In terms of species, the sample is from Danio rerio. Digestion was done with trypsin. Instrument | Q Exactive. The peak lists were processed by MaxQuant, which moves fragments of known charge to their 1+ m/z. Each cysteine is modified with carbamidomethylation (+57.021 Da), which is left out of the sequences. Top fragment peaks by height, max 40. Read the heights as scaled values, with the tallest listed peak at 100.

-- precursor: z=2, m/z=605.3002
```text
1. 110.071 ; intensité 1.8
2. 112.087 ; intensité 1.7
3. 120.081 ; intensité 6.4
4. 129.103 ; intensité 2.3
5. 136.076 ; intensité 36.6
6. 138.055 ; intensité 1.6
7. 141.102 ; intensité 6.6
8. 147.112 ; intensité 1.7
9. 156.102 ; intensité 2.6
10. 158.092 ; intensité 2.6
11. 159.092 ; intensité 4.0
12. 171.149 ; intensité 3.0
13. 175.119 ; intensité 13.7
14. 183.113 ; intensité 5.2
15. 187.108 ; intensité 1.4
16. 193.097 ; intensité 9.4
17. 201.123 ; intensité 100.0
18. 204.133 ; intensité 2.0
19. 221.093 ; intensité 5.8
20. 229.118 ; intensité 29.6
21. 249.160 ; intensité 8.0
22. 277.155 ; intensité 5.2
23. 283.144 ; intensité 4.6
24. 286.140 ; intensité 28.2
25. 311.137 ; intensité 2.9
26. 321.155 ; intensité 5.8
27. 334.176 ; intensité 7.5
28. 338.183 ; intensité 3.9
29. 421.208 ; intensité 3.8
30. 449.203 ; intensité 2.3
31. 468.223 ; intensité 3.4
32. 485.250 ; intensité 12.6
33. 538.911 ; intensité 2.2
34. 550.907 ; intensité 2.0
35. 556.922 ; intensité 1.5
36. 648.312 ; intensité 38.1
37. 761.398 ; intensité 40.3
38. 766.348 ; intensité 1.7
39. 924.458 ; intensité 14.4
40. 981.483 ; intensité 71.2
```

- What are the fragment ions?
  175.119 [y1 +R], 338.183 [y2 +Y], 485.250 [y3 +F], 648.312 [y4 +Y], 761.398 [y5 +L], 924.458 [y6 +Y], 981.483 [y7 +G], 229.118 [b2 +DL], 286.140 [b3 +G], 449.203 [b4 +Y], 158.092 [y1-17], 321.155 [y2-17], 468.223 [y3-17], 201.123 [a2], 421.208 [a4], 193.097 [GY-28 internal], 221.093 [GY internal], 249.160 [YL-28 internal], 277.155 [YL internal], 283.144 [YF-28 internal], 311.137 [YF internal], 334.176 [LGY internal], 112.087 [imm(R-17)], 120.081 [imm(F)], 136.076 [imm(Y)]

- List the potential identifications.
  DLGYLYFYR (0.99)